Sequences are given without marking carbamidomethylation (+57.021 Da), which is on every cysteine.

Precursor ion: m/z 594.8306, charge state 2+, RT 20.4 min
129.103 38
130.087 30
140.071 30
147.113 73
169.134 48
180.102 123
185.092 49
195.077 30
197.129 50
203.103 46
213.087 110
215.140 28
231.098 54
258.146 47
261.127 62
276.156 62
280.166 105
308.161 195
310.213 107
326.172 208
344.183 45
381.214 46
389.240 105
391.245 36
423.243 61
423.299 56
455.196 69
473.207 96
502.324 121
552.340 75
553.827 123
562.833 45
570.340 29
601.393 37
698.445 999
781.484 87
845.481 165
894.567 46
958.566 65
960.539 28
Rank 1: ETLM[+15.9949]PVLLEK (confidence 99%)
Theoretical neutral mass: 1187.6472 Da; Matched intensity: 78%; Bonds covered: 8 of 9; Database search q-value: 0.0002; Protein: Uncharacterized protein (VC_1492, Q9KRZ1); Taxon: Vibrio cholerae; Observed mass: 1187.647 Da
Peak assignments: 698.445 y6, 326.172 b3-H2O, 845.481 y7, 502.324 y4, 213.087 b2-H2O, 310.213 int. PVL, 389.240 y3, 473.207 b4-H2O, 781.484 y7-CH4SO, 552.340 int. PVLLE, 147.113 y1, 958.566 y8, 261.127 int. LM[+15.9949], 276.156 y2, 423.243 y7²⁺, 423.299 int. PVLL, 231.098 b2, 197.129 int. PV, 169.134 int. PV-CO, 258.146 y2-H2O, 203.103 a2, 894.567 y8-CH4SO, 344.183 b3, 562.833 precursor-CH4SO²⁺, 129.103 y1-H2O, 601.393 y5, 391.245 y7-CH4SO²⁺, 130.087 y1-NH3, 215.140 int. TL

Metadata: organism=Vibrio cholerae O1 biovar El Tor str. N16961. Membrane fractions of Vibrio cholerae wild type, a glpG deletion mutant and an rssP insertion mutant were compared by label-free proteomics. The aim was to find proteins that need the rhomboid proteases GlpG or RssP for membrane localization. Proteins were cut into peptides with trypsin. Measurements were performed with Orbitrap Fusion Lumos as the instrument.